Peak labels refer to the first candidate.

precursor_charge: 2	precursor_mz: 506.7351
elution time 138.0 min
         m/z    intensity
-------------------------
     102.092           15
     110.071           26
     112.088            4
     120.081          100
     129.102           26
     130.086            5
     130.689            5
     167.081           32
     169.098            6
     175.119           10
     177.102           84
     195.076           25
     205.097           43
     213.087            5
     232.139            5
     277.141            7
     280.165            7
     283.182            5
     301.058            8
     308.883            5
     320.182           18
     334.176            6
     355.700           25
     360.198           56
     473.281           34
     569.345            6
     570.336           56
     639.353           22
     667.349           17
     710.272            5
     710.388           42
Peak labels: 175.119 [y1 +R] | 232.139 [y2 +G] | 360.198 [y4 +GA] | 473.281 [y5 +L] | 570.336 [y6 +P] | 205.097 [b2 +GF] | 639.353 [y7-H3PO4] | 320.182 [y7-H3PO4(2+)] | 710.388 [y8-H3PO4] | 355.700 [y8-H3PO4(2+)] | 177.102 [a2] | 112.088 [R-NH3 immonium] | 120.081 [F immonium]
Candidate: GFAS[Phospho]PLGAGR (confidence 99%)
Calculated monoisotopic mass: 1011.4539 Da; Explained intensity: 70%; Backbone bonds with an ion: 6 of 9; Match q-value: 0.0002; Observed mass: 1011.456 Da; Stretches of unproven order: G1-F2, A3-S4, G7-A8

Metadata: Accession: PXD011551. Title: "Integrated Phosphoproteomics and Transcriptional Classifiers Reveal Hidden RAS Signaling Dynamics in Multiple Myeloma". The specimen is from Homo sapiens. Sample details: health: multiple myeloma; strain: MM.1S; extract: phosphopeptide enrichment (Fe3+-IMAC). Proteolytic enzyme: trypsin. Note that the data were acquired on Q Exactive Plus with HCD fragmentation.